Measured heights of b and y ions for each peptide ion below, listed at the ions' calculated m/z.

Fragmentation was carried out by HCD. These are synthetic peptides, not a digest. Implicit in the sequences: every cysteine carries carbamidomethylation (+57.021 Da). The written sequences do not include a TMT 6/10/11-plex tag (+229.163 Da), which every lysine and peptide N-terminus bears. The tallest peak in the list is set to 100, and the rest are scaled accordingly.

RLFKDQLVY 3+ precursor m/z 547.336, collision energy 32
182.0812, 16.4 (y1);
193.6393, 2.7 (b1 2+);
281.1496, 8.2 (y2);
386.2713, 1.4 (b1);
502.3445, 1.4 (b4 2+);
522.2922, 5.5 (y4);
559.8580, 100.0 (b5 2+);
623.8873, 42.5 (b6 2+);
680.4293, 53.4 (b7 2+);
729.9635, 20.6 (b8 2+)

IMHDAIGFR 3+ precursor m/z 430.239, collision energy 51
175.1190, 25.0 (y1);
306.1805, 2.0 (b3 2+);
322.1874, 2.0 (y2);
343.2543, 100.0 (b1);
363.6939, 3.0 (b4 2+);
379.2088, 8.0 (y3);
474.2948, 47.0 (b2);
492.2929, 3.0 (y4);
563.3300, 4.0 (y5);
611.3537, 1.0 (b3);
678.3569, 1.0 (y6)

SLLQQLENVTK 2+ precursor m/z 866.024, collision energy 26
317.2022, 27.0 (b1);
376.2757, 100.0 (y1);
430.2863, 51.0 (b2);
477.3234, 94.0 (y2);
543.3704, 78.0 (b3);
576.3918, 22.0 (y3);
671.4290, 67.0 (b4);
690.4348, 62.0 (y4);
799.4875, 62.0 (b5);
819.4774, 64.0 (y5);
912.5716, 53.0 (b6);
932.5614, 51.0 (y6);
1041.6141, 45.0 (b7);
1060.6200, 50.0 (y7);
1155.6571, 21.0 (b8);
1188.6786, 58.0 (y8);
1254.7255, 49.0 (b9);
1301.7626, 33.0 (y9);
1355.7732, 43.0 (b10);
1414.8467, 16.0 (y10)

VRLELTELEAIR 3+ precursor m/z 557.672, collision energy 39
175.1190, 85.0 (y1);
243.1735, 21.0 (b2 2+);
288.2030, 6.0 (y2);
299.7155, 3.0 (b3 2+);
329.2386, 5.0 (b1);
359.2401, 46.0 (y3);
364.2368, 51.0 (b4 2+);
420.7789, 8.0 (b5 2+);
471.3027, 10.0 (b6 2+);
485.3397, 1.0 (b2);
488.2827, 30.0 (y4);
535.8240, 72.0 (b7 2+);
592.3660, 44.0 (b8 2+);
601.3668, 43.0 (y5);
656.8873, 100.0 (b9 2+);
671.8881, 2.0 (y11 2+);
692.4059, 47.0 (b10 2+);
727.4664, 3.0 (b4);
730.4094, 22.0 (y6);
748.9479, 7.0 (b11 2+);
831.4570, 24.0 (y7);
840.5505, 1.0 (b5);
944.5411, 11.0 (y8);
1070.6407, 5.0 (b7);
1073.5837, 3.0 (y9);
1183.7247, 2.0 (b8);
1186.6677, 3.0 (y10);
1312.7673, 2.0 (b9);
1383.8044, 1.0 (b10)

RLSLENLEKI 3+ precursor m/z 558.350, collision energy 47
132.1019, 16.0 (y1);
193.6393, 27.0 (b1 2+);
250.1813, 6.0 (b2 2+);
293.6974, 36.0 (b3 2+);
350.2394, 16.0 (b4 2+);
386.2713, 33.0 (b1);
414.7607, 77.0 (b5 2+);
423.2683, 4.0 (y5 2+);
471.7821, 62.0 (b6 2+);
489.3598, 100.0 (y2);
499.3554, 7.0 (b2);
528.3242, 5.0 (b7 2+);
586.3874, 18.0 (b3);
592.8455, 12.0 (b8 2+);
618.4024, 63.0 (y3);
731.4865, 11.0 (y4);
828.5141, 32.0 (b5);
845.5294, 10.0 (y5);
942.5570, 35.0 (b6);
974.5720, 4.0 (y6);
1184.6836, 4.0 (b8)

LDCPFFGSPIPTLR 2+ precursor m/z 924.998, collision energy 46
175.1190, 57.0 (y1);
288.2030, 12.0 (y2);
343.2543, 32.0 (b1);
389.2507, 2.0 (y3);
458.2812, 100.0 (b2);
486.3035, 23.0 (y4);
599.3875, 1.0 (y5);
618.3119, 47.0 (b3);
696.4403, 9.0 (y6);
715.3646, 7.0 (b4);
783.4723, 2.0 (y7);
840.4938, 5.0 (y8);
862.4330, 18.0 (b5);
987.5622, 3.0 (y9);
1009.5015, 4.0 (b6);
1066.5229, 5.0 (b7);
1134.6306, 2.0 (y10);
1153.5549, 3.0 (b8);
1231.6833, 4.0 (y11);
1391.7140, 4.0 (y12)

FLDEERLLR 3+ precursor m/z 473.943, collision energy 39
175.1190, 68.0 (y1);
279.1977, 30.0 (y4 2+);
288.2030, 23.0 (y2);
343.7190, 100.0 (y5 2+);
377.2386, 50.0 (b1);
401.2871, 37.0 (y3);
408.2403, 92.0 (y6 2+);
465.7538, 5.0 (y7 2+);
490.3227, 26.0 (b2);
510.2716, 37.0 (b6 2+);
522.2958, 12.0 (y8 2+);
557.3882, 2.0 (y4);
566.8137, 9.0 (b7 2+);
605.3496, 91.0 (b3);
623.3557, 16.0 (b8 2+);
734.3922, 24.0 (b4);
863.4348, 3.0 (b5);
930.5003, 2.0 (y7)

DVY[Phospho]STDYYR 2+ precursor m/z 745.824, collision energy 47
175.1190, 87.0 (y1);
338.1823, 18.0 (y2);
345.1971, 100.0 (b1);
444.2656, 42.0 (b2);
501.2456, 62.0 (y3);
616.2725, 5.0 (y4);
687.2952, 14.0 (b3);
717.3203, 2.0 (y5);
774.3273, 5.0 (b4);
804.3522, 3.0 (y6);
875.3749, 2.0 (b5);
990.4019, 12.0 (b6);
1146.4503, 2.0 (y8)

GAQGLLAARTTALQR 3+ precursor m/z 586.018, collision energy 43
175.1190, 75.0 (y1);
244.1530, 1.0 (y4 2+);
287.1917, 11.0 (b1);
303.1775, 7.0 (y2);
358.2288, 17.0 (b2);
416.2616, 6.0 (y3);
423.2512, 2.0 (y7 2+);
458.7698, 2.0 (y8 2+);
486.2874, 20.0 (b3);
487.2987, 13.0 (y4);
494.2883, 3.0 (y9 2+);
534.3298, 7.0 (b9 2+);
543.3088, 100.0 (b4);
550.8304, 2.0 (y10 2+);
584.8536, 3.0 (b10 2+);
588.3464, 15.0 (y5);
607.3724, 2.0 (y11 2+);
635.3774, 20.0 (b11 2+);
635.8831, 14.0 (y12 2+);
656.3929, 65.0 (b5);
670.8960, 24.0 (b12 2+);
689.3940, 23.0 (y6);
699.9124, 5.0 (y13 2+);
727.4380, 8.0 (b13 2+);
735.4310, 3.0 (y14 2+);
769.4769, 16.0 (b6);
791.4673, 11.0 (b14 2+);
840.5141, 8.0 (b7);
911.5512, 4.0 (b8);
1269.7477, 2.0 (b11)

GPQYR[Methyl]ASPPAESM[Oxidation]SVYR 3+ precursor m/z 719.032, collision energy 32
175.1190, 65.0 (y1);
287.1917, 22.0 (b1);
423.2452, 30.0 (b5 2+);
458.7637, 20.0 (b6 2+);
502.2798, 69.0 (b7 2+);
512.3030, 22.0 (b3);
524.2827, 9.0 (y4);
576.7713, 79.0 (y10 2+);
620.2874, 10.0 (y11 2+);
634.8511, 15.0 (b10 2+);
671.3181, 9.0 (y5);
675.3663, 29.0 (b4);
699.3724, 100.0 (b11 2+);
742.8884, 25.0 (b12 2+);
758.3502, 23.0 (y6);
816.4061, 11.0 (b13 2+);
859.9221, 23.0 (b14 2+);
909.4563, 22.0 (b15 2+);
934.9516, 18.0 (y16 2+);
990.9880, 18.0 (b16 2+);
1055.4827, 24.0 (y9);
1152.5354, 24.0 (y10);
1239.5674, 9.0 (y11)

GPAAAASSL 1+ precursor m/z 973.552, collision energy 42
219.1339, 2.0 (y2);
287.1917, 66.0 (b1);
384.2444, 20.0 (b2);
455.2816, 93.0 (b3);
526.3187, 100.0 (b4);
597.3558, 50.0 (b5);
668.3929, 14.0 (b6);
755.4249, 5.0 (b7);
842.4570, 1.0 (b8)